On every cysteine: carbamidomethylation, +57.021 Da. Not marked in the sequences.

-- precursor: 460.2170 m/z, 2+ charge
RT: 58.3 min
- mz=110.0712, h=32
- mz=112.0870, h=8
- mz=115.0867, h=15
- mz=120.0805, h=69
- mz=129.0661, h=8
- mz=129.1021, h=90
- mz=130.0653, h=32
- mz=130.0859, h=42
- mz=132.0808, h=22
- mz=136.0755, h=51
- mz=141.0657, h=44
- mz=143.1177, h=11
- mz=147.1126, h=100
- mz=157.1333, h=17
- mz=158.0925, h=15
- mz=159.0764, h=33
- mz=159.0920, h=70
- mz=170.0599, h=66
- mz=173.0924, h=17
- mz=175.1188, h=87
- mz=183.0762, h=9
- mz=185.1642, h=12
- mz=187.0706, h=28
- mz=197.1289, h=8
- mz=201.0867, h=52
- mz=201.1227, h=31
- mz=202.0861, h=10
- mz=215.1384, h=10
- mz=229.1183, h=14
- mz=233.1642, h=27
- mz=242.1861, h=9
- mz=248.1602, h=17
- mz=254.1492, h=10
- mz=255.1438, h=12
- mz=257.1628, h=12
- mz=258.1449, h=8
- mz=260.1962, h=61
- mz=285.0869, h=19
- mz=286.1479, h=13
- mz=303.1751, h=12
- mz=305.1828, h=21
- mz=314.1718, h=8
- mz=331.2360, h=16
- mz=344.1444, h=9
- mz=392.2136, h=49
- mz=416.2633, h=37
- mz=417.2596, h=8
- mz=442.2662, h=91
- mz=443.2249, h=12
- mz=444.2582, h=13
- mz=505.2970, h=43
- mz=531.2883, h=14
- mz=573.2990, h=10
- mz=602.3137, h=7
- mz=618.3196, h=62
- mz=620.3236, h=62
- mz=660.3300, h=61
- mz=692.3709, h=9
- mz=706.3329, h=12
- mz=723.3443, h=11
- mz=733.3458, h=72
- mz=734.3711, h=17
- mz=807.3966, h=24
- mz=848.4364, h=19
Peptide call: WDSDLQR (confident, 99%)
Molecular formula: C39H58N12O14; Monoisotopic mass: 918.4195 Da; Precursor error: -0.1 ppm; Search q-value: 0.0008; From protein: GPI-anchor transamidase component PIGT (Pigt, Q8BXQ2); Protein positions: 58-64; Observed mass: 918.419 Da; Order not fixed by the main ion series: none
Annotation: 175.1188 y1 | 303.1751 y2 | 416.2633 y3 | 531.2883 y4 | 618.3196 y5 | 733.3458 y6 | 158.0925 y1-NH3 | 286.1479 y2-NH3 | 112.0870 imm(R-NH3) | 159.0920 imm(W)
Looks chimeric with: ADLDISGTK, charge 2, m/z 460.24; its peaks: 147.1126 y1 | 187.0706 b2 | 248.1602 y2 | 305.1828 y3 | 392.2136 y4 | 505.2970 y5 | 620.3236 y6 | 848.4364 y8

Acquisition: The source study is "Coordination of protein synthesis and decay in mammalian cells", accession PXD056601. Material from Mus musculus was analysed. Protease used: trypsin. MS instrument: Orbitrap Exploris 480 | fragmentation: HCD.